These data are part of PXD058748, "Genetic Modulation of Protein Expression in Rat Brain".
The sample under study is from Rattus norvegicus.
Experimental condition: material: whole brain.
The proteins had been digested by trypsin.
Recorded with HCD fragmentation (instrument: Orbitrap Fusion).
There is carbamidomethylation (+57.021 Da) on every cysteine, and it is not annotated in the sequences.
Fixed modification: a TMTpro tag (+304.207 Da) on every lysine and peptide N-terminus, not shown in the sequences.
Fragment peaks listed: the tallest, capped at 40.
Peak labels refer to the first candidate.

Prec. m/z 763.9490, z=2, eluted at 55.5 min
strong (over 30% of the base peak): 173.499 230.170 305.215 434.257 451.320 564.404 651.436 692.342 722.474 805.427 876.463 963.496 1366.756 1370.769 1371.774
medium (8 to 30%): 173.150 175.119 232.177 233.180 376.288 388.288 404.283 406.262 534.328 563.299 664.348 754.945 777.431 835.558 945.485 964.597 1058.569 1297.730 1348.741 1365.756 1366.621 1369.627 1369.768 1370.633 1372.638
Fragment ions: [(305.215, "tag ion"), (406.262, "a1+"), (434.257, "b1+"), (451.320, "y1+"), (563.299, "b2+"), (564.404, "y2+"), (651.436, "y3+"), (664.348, "a3+"), (692.342, "b3+"), (722.474, "y4+"), (754.945, "p-H2O++"), (777.431, "a4+"), (805.427, "b4+"), (835.558, "y5+"), (876.463, "b5+"), (945.485, "b6-H2O+"), (963.496, "b6+"), (964.597, "y6+"), (1058.569, "b7-H2O+")]
Peptide matches: {"EEELASLK": "99%"}
Modified residues: only the fixed ones | Molecular formula: C55[13C]14H117N11[15N]4O22 | Error: -0.9 ppm | Intensity explained: 59% | Cleavages seen: 7 of 7 | Protein: Adenylyltransferase and sulfurtransferase MOCS3 (Mocs3, A0ABK0L1R3) | Precursor neutral mass: 1525.883 Da | Residues whose order the peaks leave open: none